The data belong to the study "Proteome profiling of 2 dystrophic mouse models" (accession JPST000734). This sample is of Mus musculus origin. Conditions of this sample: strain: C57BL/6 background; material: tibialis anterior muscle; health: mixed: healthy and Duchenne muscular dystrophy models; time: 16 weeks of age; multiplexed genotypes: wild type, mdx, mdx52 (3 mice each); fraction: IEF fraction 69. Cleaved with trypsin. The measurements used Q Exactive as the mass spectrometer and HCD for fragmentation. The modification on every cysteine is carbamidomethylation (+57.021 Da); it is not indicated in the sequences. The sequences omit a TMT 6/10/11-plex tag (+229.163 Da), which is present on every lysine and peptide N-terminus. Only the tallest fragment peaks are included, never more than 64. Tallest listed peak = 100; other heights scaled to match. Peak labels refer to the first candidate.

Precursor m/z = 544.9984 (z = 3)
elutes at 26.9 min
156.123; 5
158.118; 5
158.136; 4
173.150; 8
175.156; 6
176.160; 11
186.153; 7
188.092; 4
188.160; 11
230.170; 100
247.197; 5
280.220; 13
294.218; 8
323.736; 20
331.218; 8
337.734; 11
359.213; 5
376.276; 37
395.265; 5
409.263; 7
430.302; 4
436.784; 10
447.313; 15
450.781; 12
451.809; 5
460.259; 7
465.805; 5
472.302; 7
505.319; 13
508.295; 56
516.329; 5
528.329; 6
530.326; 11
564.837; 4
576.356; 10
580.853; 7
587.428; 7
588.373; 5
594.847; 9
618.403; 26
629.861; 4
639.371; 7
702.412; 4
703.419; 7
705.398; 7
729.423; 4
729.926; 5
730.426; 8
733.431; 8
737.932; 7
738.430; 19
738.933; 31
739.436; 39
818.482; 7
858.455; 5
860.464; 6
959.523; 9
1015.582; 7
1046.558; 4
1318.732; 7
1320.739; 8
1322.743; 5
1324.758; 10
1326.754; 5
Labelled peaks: intact tag at 230.170; b(5)^2 at 508.295; y(1) at 376.276; y(3) at 618.403; y(2) at 505.319; b(4)^2 at 450.781; b(2)^2 at 337.734; y(6) at 959.523; b(1)^2 at 294.218; y(4) at 733.431; b(1) at 587.428; b(5) at 1015.582; y(7) at 1046.558; b(6)^2 at 564.837
Proposed peptide: KSPEDLEK (prob. 99%)
PTMs: only the fixed ones
Chemical formula: C64[13C]12H128N13[15N]3O22
Theoretical neutral mass: 1631.9703 Da
Precursor error: +1.9 ppm
Explained intensity: 42%
Cleavages seen: 6 of 7
Order not fixed by the main ion series: P3-E4